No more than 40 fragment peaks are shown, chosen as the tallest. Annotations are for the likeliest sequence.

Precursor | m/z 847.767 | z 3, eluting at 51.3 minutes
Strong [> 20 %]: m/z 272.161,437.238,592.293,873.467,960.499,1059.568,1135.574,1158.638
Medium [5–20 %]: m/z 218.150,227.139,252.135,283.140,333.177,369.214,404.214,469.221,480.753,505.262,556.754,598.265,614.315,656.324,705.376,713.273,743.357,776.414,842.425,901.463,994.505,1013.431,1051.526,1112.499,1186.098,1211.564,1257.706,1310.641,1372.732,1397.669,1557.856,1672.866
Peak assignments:
y2 218.15
b3 272.16
int PAN 283.14
y3 333.18
b4 369.21
y4 404.21
y9^2+ 437.24
int PANW 469.22
y10^2+ 480.75
y5 505.26
y6 592.29
int PANWE 598.27
y7 705.38
y8 776.41
y9 873.47
y18^2+ 901.46
y10 960.50
y19^2+ 994.51
y20^2+ 1051.53
y11 1059.57
y22^2+ 1135.57
y12 1158.64
y23^2+ 1186.10
y13 1257.71
y14 1372.73
y16 1557.86
y17 1672.87
Possible peptides:
1. VATPANWEN[+0.9840]GKDVVVSPAISTADAK, almost certain, 98%
Modifications: deamidation on N9
Molecular formula: C111H177N29O39
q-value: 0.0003

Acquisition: Species sampled: Maribacter sp. MAR_2009_72. Sample details: strain: MAR_2009_72 (DSM 29384); material: cells; medium: HaHa_100V with 0.3 g/L casamino acids; treatment: galactose; dose: 2 g/L; time: harvest at OD600 0.25. Digestion protease: trypsin. Fragmentation: HCD; instrument: Q Exactive HF.